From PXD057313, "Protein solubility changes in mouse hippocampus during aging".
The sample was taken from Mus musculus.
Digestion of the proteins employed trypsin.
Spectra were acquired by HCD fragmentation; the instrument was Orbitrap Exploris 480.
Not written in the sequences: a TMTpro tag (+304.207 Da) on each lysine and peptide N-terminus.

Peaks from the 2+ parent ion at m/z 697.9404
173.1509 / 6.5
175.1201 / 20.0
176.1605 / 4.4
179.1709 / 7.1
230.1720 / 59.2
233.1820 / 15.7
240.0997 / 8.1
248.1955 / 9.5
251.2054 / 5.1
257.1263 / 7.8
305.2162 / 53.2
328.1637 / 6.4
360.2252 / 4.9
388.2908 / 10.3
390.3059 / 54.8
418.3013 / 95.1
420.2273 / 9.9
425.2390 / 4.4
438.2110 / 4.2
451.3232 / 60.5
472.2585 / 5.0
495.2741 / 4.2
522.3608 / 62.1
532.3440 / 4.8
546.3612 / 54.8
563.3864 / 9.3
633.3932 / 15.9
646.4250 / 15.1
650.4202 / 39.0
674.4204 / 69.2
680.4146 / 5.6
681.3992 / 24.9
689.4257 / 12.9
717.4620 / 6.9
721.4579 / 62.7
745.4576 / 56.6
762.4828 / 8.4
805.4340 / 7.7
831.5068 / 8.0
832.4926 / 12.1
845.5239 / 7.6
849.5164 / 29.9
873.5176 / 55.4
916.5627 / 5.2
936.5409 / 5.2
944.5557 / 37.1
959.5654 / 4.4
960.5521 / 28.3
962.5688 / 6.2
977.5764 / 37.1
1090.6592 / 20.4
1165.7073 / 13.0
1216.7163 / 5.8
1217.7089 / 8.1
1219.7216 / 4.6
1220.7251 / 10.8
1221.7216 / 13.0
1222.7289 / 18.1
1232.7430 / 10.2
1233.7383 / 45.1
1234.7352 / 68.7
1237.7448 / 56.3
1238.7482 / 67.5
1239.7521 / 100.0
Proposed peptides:
1) IQQAQAK 0.99
Molecular formula: C49[13C]14H109N13[15N]4O17 | Share of listed intensity explained: 56% | Cleavages seen: 6 of 6 | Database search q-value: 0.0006 | Protein match: 2-(3-amino-3-carboxypropyl)histidine synthase subunit 1 (Dph1, Q5NCQ5) | Taxon: Mus musculus | Order not fixed by the main ion series: none
Labelled peaks: {"y1+ +K": 451.3232, "y2+ +A": 522.3608, "y3+ +Q": 650.4202, "y4+ +A": 721.4579, "y5+ +Q": 849.5164, "y6+ +Q": 977.5764, "b1+ +I": 418.3013, "b2+ +Q": 546.3612, "b3+ +Q": 674.4204, "b4+ +A": 745.4576, "b5+ +Q": 873.5176, "b6+ +A": 944.5557, "y3-NH3+": 633.3932, "y5-NH3+": 832.4926, "y6-NH3+": 960.5521, "a1+": 390.3059, "a3+": 646.4250, "a4+": 717.4620, "a5+": 845.5239, "a6+": 916.5627, "parent-NH3++": 689.4257, "int QQ": 257.1263, "int QQA": 328.1637, "tag ion": 305.2162}